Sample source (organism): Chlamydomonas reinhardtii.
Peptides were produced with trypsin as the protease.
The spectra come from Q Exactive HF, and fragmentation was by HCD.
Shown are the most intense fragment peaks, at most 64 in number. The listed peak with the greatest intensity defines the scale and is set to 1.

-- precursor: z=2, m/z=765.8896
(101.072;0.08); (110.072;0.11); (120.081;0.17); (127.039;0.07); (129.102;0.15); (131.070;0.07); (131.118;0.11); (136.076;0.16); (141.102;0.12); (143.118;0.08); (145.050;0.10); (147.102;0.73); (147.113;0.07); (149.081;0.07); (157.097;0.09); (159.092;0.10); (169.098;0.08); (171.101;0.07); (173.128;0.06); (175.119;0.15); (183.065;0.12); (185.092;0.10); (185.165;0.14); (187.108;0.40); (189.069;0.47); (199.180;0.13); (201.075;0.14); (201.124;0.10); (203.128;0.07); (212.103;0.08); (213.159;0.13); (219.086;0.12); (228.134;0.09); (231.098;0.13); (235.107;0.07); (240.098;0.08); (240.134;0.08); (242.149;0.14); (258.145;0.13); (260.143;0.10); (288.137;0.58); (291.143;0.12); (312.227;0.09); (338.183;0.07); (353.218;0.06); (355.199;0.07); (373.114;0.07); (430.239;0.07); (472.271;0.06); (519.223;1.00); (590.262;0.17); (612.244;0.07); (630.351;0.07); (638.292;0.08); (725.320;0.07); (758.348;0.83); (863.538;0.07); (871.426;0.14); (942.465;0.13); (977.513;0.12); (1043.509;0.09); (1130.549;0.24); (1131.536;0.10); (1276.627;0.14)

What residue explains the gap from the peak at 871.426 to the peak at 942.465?
The spacing of 71.039 matches alanine (A), whose residue mass is 71.037.

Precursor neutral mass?
1529.765 Da, i.e. (m/z − 1.00728) × 2.

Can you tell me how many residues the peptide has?
Its length is 15 residues.

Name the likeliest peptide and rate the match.
MGVLSTALPAAPC[+57.0215]DK (confident)

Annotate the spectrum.
129.102,y1-H2O
147.113,y1
189.069,b2
240.134,int(PAA)
260.143,a3
288.137,b3
353.218,int(ALPA)
373.114,int(PC[+57.0215]D)
519.223,y4
590.262,y5
612.244,int(PAAPC[+57.0215]D)
758.348,y7
871.426,y8
942.465,y9
1043.509,y10
1130.549,y11

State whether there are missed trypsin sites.
The peptide contains none.